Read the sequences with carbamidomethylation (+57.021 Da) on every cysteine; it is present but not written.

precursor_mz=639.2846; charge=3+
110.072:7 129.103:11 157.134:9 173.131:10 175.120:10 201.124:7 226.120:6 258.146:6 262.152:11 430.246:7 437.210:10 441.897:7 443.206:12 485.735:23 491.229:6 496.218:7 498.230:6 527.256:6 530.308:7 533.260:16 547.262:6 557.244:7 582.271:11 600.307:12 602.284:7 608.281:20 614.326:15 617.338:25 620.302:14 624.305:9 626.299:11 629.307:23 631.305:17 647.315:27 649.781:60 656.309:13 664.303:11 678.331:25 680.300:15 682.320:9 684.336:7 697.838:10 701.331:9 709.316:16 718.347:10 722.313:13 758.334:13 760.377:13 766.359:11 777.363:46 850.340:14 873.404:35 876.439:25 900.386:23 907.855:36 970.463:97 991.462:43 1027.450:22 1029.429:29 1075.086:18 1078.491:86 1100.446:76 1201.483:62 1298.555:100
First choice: SLGM[+15.9949]AAAPTAEEDEHAGDK (almost certain)
Mods: oxidation on M4
Molecular formula: C77H122N22O33S
Calculated mass: 1914.8265 Da
Precursor error: +2.8 ppm
Matched intensity: 31%
Bond coverage: 10 of 18
Precursor neutral mass: 1914.832 Da
Residues the ladder does not order: S1-L2, M4-A6, E12-D13, H15-K19
Assigned peaks: 527.256 y5; 656.309 y6; 900.386 y8; 1029.429 y9; 1100.446 y10; 1201.483 y11; 1298.555 y12; 649.781 y12²⁺; 201.124 b2; 258.146 b3; 547.262 b6; 129.103 y1-H2O; 173.131 a2; 110.072 imm H

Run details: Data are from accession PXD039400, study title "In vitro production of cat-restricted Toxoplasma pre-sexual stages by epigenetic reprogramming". The study's record names Homo sapiens and Toxoplasma gondii RH. Experimental condition: strain: RH AP2XII-1 mAID / AP2XI-2 mAID; material: infected human foreskin fibroblast cells; genotype: AP2XII-1 and AP2XI-2 conditional double knockdown (auxin-inducible degron); treatment: indole-3-acetic acid (AP2 depletion); time: 48 h; medium: DMEM with 10% fetal bovine serum. Protease: trypsin. Instrument used: Q Exactive HF.